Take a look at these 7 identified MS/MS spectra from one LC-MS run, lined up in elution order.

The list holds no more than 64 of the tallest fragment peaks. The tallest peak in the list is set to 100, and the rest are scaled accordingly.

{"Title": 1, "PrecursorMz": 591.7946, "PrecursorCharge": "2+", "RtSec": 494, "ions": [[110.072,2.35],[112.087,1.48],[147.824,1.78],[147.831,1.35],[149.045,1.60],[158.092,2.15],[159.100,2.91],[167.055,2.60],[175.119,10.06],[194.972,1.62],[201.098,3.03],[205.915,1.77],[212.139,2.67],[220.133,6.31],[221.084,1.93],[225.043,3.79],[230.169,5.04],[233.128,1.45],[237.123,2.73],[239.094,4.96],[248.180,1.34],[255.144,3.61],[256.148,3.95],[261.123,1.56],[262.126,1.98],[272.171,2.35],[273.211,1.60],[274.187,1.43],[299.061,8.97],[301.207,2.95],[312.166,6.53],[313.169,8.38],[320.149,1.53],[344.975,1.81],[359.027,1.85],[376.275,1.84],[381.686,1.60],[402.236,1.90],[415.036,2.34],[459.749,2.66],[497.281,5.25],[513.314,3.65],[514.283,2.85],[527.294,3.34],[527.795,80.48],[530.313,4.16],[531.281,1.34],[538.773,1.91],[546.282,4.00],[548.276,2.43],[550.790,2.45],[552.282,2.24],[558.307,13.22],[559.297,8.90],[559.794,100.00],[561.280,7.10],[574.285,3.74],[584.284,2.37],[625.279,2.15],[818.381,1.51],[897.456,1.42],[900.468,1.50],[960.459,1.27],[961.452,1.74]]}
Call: (tmt)-AAADM(ox)GM(ox)VR (90%)
Assignments:
559.794  precursor-CH4SO 2+
558.307  b4
175.119  y1
561.280  y5-CH4SO
230.169  tag ion
530.313  a4
301.207  b1
158.092  y1-NH3
625.279  y5
273.211  a1
818.381  y8-CH4SO
112.087  Imm-R-NH3
274.187  y2

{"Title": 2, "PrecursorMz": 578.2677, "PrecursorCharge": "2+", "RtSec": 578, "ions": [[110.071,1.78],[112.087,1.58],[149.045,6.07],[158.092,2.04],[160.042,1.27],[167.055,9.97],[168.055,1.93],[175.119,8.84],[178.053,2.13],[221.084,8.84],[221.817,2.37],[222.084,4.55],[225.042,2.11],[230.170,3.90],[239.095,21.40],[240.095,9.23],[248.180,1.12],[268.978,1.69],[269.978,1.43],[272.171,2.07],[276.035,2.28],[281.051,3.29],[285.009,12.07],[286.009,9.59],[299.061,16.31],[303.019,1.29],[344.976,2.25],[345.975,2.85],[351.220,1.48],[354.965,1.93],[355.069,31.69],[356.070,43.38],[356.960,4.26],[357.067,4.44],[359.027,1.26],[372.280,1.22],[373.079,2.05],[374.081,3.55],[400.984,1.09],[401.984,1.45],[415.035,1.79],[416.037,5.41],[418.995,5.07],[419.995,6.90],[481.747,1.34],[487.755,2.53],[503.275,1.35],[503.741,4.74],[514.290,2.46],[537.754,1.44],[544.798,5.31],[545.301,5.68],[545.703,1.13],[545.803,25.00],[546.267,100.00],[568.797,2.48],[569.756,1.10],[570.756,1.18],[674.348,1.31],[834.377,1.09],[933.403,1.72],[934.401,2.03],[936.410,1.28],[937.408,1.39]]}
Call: (tmt)-GLC(cam)NC(cam)M(ox)R (90%)
Assignments:
546.267  precursor-CH4SO 2+
175.119  y1
230.170  tag ion
158.092  y1-NH3
112.087  Imm-R-NH3
674.348  b4
372.280  a2
569.756  precursor-NH3 2+
834.377  b5

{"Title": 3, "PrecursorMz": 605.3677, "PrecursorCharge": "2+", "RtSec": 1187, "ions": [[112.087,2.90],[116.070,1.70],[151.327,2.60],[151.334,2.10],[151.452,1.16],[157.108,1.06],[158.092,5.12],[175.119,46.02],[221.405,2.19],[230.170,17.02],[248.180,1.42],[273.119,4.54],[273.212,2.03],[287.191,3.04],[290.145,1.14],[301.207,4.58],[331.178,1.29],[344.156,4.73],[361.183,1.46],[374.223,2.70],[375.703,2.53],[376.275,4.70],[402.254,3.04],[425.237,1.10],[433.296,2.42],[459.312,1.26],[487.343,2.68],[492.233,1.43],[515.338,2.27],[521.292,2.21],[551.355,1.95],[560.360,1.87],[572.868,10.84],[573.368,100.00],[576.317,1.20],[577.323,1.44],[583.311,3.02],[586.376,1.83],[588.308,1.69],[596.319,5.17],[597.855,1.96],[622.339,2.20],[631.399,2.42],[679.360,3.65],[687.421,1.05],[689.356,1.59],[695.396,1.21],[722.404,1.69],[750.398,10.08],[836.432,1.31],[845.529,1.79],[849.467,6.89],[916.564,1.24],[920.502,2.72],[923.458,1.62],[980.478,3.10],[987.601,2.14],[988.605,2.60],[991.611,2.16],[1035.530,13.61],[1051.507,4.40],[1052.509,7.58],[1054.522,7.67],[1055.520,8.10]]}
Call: (tmt)-ATIATM(ox)K(tmt) (90%)
Assignments:
573.368  precursor-CH4SO 2+
230.170  tag ion
376.275  y1
301.207  b1
402.254  b2
487.343  a3
631.399  y4-CH4SO
515.338  b3
273.212  a1
560.360  y3-CH4SO
586.376  b4
845.529  y6-CH4SO
459.312  y2-CH4SO
695.396  y4
687.421  b5
Looks chimeric with: (tmt)-GSFTGAVADR, 2+, precursor 605.33. Ions: y1 175.119, y2 290.145, y3 361.183, b2 374.223, b3 521.292, y6 588.308, b4 622.339, b5 679.360, y7 689.356, b6 750.398, b7 849.467, b8 920.502, y9 923.458, b9 1035.530

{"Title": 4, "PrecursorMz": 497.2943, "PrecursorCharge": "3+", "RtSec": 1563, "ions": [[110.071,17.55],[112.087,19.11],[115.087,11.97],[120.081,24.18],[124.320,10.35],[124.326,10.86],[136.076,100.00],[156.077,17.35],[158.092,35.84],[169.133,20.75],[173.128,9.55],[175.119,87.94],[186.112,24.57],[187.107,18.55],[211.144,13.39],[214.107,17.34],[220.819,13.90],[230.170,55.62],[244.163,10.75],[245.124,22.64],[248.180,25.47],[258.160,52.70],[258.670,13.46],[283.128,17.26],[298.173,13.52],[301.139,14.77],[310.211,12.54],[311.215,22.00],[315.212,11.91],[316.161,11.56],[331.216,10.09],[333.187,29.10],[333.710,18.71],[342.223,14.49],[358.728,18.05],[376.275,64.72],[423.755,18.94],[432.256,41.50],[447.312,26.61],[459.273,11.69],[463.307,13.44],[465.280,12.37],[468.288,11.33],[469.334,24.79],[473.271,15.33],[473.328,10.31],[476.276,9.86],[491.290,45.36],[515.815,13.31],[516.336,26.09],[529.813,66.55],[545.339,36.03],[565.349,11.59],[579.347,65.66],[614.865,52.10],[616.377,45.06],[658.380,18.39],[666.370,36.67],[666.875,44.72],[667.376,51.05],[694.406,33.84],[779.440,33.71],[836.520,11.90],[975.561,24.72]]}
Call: (tmt)-ERPVYALVASR (99%)
Assignments:
136.076  Imm-Y
175.119  y1
529.813  b7 2+
579.347  b8 2+
230.170  tag ion
258.160  b2 2+
614.865  b9 2+
491.290  precursor-H2O 3+
616.377  y6
432.256  y4
545.339  y5
158.092  y1-NH3
694.406  b4-NH3
779.440  y7
333.187  y3
975.561  y9
245.124  y2-NH3
112.087  Imm-R-NH3
658.380  b10 2+
473.271  b6 2+
298.173  b3-NH3 2+
316.161  y3-NH3
331.216  a1

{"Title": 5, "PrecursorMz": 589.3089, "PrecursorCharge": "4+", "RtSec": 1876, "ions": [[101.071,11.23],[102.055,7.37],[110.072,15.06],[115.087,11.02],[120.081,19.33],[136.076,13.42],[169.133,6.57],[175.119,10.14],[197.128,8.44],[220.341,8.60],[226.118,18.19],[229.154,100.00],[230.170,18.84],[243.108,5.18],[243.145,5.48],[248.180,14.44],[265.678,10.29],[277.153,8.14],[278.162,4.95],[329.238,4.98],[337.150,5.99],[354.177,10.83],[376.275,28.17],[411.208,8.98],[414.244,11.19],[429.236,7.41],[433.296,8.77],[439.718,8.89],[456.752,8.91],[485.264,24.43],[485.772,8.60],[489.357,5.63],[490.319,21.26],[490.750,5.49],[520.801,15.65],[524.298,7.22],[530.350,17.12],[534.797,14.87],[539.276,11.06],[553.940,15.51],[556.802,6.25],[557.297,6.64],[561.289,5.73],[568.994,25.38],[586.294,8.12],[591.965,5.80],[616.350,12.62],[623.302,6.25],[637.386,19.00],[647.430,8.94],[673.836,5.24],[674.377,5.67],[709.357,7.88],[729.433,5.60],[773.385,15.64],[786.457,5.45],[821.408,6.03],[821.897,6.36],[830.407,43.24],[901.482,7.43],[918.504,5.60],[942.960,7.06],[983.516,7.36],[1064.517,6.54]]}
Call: (tmt)-VYAGPEHPHEAQNPQQLPL (99%)
Assignments:
229.154  y2
830.407  b13 2+
230.170  tag ion
226.118  int. AGP
773.385  b12 2+
553.940  b13 3+
110.072  Imm-H
136.076  Imm-Y
101.071  Imm-Q
354.177  int. PQQ
586.294  b14 3+
709.357  b11 2+
102.055  Imm-E
983.516  b7
942.960  b15 2+
821.897  b13-NH3 2+
821.408  b13-H2O 2+
673.836  b10 2+
329.238  b1

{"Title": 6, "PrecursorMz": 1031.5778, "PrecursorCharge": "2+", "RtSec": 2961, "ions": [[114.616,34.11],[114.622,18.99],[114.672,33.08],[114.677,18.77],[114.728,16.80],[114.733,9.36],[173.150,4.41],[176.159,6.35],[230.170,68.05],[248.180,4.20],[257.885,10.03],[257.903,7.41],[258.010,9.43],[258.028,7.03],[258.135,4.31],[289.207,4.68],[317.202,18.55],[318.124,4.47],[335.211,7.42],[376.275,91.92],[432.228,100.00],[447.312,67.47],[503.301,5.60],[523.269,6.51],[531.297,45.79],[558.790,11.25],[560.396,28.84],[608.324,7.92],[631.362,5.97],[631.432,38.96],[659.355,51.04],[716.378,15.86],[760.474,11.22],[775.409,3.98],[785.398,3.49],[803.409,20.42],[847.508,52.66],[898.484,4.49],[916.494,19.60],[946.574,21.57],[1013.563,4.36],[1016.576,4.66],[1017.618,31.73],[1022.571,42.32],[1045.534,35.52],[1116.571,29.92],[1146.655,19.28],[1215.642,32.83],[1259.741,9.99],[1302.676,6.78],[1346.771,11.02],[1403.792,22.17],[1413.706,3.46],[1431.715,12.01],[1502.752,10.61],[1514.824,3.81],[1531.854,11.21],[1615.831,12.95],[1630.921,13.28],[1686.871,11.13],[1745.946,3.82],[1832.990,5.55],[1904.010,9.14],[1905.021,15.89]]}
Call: (tmt)-SDVQGSLEAVSEALAK(tmt) (99%)
Assignments:
432.228  b2
376.275  y1
230.170  tag ion
447.312  y2
847.508  y6
659.355  b4
531.297  b3
1022.571  precursor-H2O 2+
631.432  y4
1045.534  b8
1215.642  b10
1017.618  y8
1116.571  b9
560.396  y3
1403.792  y12
946.574  y7
803.409  b6
916.494  b7
1146.655  y9
317.202  b1
716.378  b5
1630.921  y14
1615.831  b14
1431.715  b12
760.474  y5
1531.854  y13
1686.871  b15
1346.771  y11
1502.752  b13
1259.741  y10
1302.676  b11
631.362  a4
503.301  a3
289.207  a1
898.484  b7-H2O
775.409  a6
1745.946  y15
1514.824  y13-NH3
785.398  b6-H2O
1413.706  b12-H2O

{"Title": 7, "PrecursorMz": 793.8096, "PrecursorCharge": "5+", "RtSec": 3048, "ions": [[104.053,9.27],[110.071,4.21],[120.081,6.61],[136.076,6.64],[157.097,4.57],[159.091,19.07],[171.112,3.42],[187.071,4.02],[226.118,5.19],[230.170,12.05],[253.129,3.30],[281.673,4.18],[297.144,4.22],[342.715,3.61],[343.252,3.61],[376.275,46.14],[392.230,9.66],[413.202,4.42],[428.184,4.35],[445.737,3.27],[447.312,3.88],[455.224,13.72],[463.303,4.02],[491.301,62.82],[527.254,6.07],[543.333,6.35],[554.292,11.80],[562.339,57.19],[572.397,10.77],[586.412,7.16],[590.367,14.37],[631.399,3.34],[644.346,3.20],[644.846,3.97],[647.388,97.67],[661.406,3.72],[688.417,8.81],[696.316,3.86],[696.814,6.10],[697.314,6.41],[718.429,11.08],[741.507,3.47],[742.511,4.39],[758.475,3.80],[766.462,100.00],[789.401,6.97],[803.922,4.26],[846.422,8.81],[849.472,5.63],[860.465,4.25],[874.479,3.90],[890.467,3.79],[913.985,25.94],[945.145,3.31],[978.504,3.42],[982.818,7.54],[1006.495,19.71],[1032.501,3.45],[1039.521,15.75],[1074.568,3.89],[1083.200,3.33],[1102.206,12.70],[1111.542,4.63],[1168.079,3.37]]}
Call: (tmt)-ALEMDGWTDDEDK(tmt)GTVLVGFGHNAVMGVADK(tmt) (90%)
Assignments:
491.301  y2
562.339  y3
376.275  y1
1006.495  b24 3+
159.091  Imm-W
1039.521  b25 3+
1102.206  b27 3+
230.170  tag ion
718.429  y5
104.053  Imm-M
846.422  b6
982.818  b23 3+
789.401  b5
120.081  Imm-F
543.333  b3
849.472  y6
1111.542  b16 2+
157.097  int. VG
110.071  Imm-H
281.673  y3 2+
187.071  int. AD
661.406  y4
1032.501  b7
171.112  int. AV
978.504  y24 3+
1168.079  b17 2+
1083.200  b26 3+

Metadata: Sample: Oceanidesulfovibrio marinus. Recorded for this sample: run type: fraction series; strain: CS1; material: cells. The proteins had been digested by trypsin. Fragment spectra were generated by HCD and measured on Q Exactive Plus.